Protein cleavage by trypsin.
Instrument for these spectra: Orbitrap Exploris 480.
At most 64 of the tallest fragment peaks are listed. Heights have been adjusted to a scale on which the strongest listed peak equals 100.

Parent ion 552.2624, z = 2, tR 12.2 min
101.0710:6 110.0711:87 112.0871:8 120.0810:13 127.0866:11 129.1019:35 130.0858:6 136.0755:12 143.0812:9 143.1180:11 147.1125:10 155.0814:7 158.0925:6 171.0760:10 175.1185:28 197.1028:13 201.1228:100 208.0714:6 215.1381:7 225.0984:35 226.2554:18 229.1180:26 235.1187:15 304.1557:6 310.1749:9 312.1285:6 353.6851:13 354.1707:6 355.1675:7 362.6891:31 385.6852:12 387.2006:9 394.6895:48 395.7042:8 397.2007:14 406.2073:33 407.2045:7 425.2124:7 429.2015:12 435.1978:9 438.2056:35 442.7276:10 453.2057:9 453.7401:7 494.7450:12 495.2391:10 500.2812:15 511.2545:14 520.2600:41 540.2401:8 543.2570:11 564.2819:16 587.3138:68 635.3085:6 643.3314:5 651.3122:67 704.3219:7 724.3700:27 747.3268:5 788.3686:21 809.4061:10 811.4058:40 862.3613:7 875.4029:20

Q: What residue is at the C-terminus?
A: It is arginine (R).

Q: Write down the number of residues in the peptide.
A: 9 residues in total.

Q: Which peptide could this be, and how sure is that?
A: DLSHSIM[Oxidation]ER
Conf.: confident
Runners-up: -

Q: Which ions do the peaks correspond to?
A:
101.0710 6 ?
110.0711 87 imm H
112.0871 8 imm R-NH3
120.0810 13 ?
127.0866 11 ?
129.1019 35 ?
130.0858 6 ?
136.0755 12 ?
143.0812 9 ?
143.1180 11 ?
147.1125 10 ?
155.0814 7 ?
158.0925 6 y1-NH3
171.0760 10 ?
175.1185 28 y1
197.1028 13 internal SH-CO
201.1228 100 a2
208.0714 6 ?
215.1381 7 ?
225.0984 35 internal SH
226.2554 18 ?
229.1180 26 b2
235.1187 15 ?
304.1557 6 ?
310.1749 9 ?
312.1285 6 internal SHS
353.6851 13 ?
354.1707 6 ?
355.1675 7 ?
362.6891 31 y6-CH4SO 2+
385.6852 12 y6-H2O 2+
387.2006 9 y3-CH4SO
394.6895 48 y6 2+
395.7042 8 ?
397.2007 14 ?
406.2073 33 y7-CH4SO 2+
407.2045 7 ?
425.2124 7 a4
429.2015 12 y7-H2O 2+
435.1978 9 b4-H2O
438.2056 35 y7 2+
442.7276 10 ?
453.2057 9 b4
453.7401 7 ?
494.7450 12 y8 2+
495.2391 10 ?
500.2812 15 y4-CH4SO
511.2545 14 ?
520.2600 41 p-CH4SO 2+
540.2401 8 b5
543.2570 11 p-H2O 2+
564.2819 16 y4
587.3138 68 y5-CH4SO
635.3085 6 b6-H2O
643.3314 5 ?
651.3122 67 y5
704.3219 7 ?
724.3700 27 y6-CH4SO
747.3268 5 ?
788.3686 21 y6
809.4061 10 ?
811.4058 40 y7-CH4SO
862.3613 7 ?
875.4029 20 y7

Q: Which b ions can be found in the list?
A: b2, b4 and b5.

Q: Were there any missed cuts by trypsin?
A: There are none.

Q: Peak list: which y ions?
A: y1, y4, y5, y6, y7 and y8.